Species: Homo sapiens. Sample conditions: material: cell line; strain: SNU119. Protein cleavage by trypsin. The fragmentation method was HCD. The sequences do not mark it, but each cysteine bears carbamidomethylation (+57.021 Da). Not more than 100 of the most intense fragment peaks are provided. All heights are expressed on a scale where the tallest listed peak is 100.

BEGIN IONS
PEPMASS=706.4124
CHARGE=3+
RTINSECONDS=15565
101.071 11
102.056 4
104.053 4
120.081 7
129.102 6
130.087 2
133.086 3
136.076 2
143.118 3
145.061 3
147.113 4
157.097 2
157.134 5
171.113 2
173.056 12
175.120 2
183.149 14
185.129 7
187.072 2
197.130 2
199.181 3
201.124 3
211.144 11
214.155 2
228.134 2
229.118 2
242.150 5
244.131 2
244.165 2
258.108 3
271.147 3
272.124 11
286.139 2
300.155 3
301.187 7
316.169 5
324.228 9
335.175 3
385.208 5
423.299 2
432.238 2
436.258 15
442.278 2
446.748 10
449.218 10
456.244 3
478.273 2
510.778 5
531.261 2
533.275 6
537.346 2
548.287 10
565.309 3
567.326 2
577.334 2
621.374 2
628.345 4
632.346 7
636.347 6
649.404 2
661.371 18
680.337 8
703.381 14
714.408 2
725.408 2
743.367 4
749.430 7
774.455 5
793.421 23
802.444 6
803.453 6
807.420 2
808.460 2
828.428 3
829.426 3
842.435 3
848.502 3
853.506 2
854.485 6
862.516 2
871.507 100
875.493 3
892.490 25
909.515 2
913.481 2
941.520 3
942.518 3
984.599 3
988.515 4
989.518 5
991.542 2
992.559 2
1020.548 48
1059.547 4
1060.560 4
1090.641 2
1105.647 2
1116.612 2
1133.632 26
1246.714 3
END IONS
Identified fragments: 101.071 -> immonium Q, 102.056 -> immonium E, 104.053 -> immonium M, 129.102 -> y1-H2O, 130.087 -> y1-NH3, 145.061 -> a1, 147.113 -> y1, 157.134 -> int. LA-CO, 173.056 -> b1, 183.149 -> int. IP-CO, 185.129 -> int. LA, 211.144 -> int. IP, 214.155 -> int. QL-CO, 228.134 -> int. VQ, 242.150 -> int. QL, 244.131 -> a2, 272.124 -> b2, 324.228 -> int. LIP, 335.175 -> y3, 385.208 -> b3, 423.299 -> int. PILV, 436.258 -> y8++, 446.748 -> b8++, 449.218 -> y4, 456.244 -> b4, 510.778 -> b9++, 531.261 -> y5-NH3, 548.287 -> y5, 661.371 -> y6, 680.337 -> b6, 774.455 -> y7, 793.421 -> b7, 854.485 -> y8-NH3, 871.507 -> y8, 892.490 -> b8, 984.599 -> y9, 992.559 -> a9, 1020.548 -> b9, 1116.612 -> b10-NH3, 1133.632 -> b10, 1246.714 -> b11
Best candidate: (+43.01)-EVLASHLVQLIPILVNGMK (0.99)
Modifications: carbamylation on the N-terminus; Precursor mass error: +3.6 ppm; Intensity explained: 70%; Protein match: Transportin-2 (TNPO2, O14787); Residues: 289-307; Precursor neutral mass: 2116.215 Da; Order taken from the database: S5-H6, G17-M18